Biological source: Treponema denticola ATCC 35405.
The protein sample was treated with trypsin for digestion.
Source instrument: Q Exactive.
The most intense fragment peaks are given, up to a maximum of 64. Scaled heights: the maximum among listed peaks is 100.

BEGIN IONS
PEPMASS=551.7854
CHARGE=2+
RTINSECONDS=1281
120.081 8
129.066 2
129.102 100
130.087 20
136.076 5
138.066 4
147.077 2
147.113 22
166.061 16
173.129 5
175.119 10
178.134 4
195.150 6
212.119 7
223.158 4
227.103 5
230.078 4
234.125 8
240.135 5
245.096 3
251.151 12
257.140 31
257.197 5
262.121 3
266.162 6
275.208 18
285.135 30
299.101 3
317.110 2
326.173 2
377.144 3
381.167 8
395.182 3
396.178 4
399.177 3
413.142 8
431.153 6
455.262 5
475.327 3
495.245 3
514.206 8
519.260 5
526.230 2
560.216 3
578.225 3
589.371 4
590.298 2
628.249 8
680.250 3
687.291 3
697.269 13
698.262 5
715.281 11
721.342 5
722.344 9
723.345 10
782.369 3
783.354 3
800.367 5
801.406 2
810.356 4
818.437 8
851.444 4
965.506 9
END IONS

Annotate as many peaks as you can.
| m/z | ion |
|---|---|
| 147.113 | y1 |
| 275.208 | y2 |
| 475.327 | y4 |
| 589.371 | y5 |
| 818.437 | y7 |
| 965.506 | y8 |
| 285.135 | b2 |
| 399.177 | b3 |
| 514.206 | b4 |
| 628.249 | b5 |
| 715.281 | b6 |
| 129.102 | y1-H2O |
| 130.087 | y1-NH3 |
| 257.197 | y2-H2O |
| 801.406 | y7-NH3 |
| 381.167 | b3-H2O |
| 697.269 | b6-H2O |
| 810.356 | b7-H2O |
| 257.140 | a2 |
| 230.078 | int. ND |
| 234.125 | int. FN-CO |
| 262.121 | int. FN |
| 299.101 | int. DNS-H2O |
| 317.110 | int. DNS |
| 377.144 | int. FND |
| 431.153 | int. NDNS |
| 120.081 | immonium F |

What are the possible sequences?
1. HFNDNSIKK (prob. 0.99)

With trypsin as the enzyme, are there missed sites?
n = 1; after K8.

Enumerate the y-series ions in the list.
y1, y2, y4, y5, y7 and y8.

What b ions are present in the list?
b2, b3, b4, b5 and b6.